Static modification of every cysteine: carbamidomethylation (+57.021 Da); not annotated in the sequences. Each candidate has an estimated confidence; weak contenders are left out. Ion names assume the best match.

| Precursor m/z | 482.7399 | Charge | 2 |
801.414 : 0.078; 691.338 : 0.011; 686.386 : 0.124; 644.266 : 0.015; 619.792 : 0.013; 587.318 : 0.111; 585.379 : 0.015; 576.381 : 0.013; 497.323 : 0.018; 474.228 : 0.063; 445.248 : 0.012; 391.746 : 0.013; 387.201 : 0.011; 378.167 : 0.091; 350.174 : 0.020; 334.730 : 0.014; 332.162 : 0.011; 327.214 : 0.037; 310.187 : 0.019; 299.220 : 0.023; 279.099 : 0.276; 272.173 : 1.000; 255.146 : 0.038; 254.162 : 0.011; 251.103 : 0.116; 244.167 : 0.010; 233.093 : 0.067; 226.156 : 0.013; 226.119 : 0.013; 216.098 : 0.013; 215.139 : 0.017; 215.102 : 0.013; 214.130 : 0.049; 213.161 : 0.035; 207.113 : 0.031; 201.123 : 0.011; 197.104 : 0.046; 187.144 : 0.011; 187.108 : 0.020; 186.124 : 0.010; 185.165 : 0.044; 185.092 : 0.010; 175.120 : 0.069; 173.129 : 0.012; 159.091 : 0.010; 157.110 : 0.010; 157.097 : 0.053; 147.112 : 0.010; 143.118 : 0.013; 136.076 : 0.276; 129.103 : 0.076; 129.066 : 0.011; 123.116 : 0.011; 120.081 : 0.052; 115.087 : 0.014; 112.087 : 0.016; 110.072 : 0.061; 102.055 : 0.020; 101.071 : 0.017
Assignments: immonium R-NH3 = 112.087, immonium Y = 136.076, y1-H2O = 157.110, int LS-CO = 173.129, y1 = 175.120, int VL-CO = 185.165, int DV-CO = 187.108, int LS = 201.123, int VL = 213.161, int DV = 215.102, a2 = 251.103, y2-H2O = 254.162, y2-NH3 = 255.146, y2 = 272.173, b2 = 279.099, a3 = 350.174, b3 = 378.167, y3 = 387.201, y4 = 474.228, y5 = 587.318, y6 = 686.386, y7 = 801.414
Proposed sequence: YDVLSDPR, 0.99
Chemical formula: C42H65N11O15; Explained intensity: 74%; Cleavages seen: 7 of 7; Source protein: DnaJ homolog subfamily B member 1 (DNAJB1, P25685); Neutral mass: 963.465 Da; Termini: one end was not made by the enzyme

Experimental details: The material is from Homo sapiens. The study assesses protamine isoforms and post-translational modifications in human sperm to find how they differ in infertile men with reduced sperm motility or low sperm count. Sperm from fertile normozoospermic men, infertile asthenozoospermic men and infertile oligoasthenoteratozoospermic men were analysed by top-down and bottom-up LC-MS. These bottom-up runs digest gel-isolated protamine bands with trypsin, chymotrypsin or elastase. Recorded for this sample: material: sperm; extract: acid-extracted protamines, gel bands of protamine 1 and 2. Digestion enzyme: trypsin. MS/MS acquired on Orbitrap Fusion Lumos.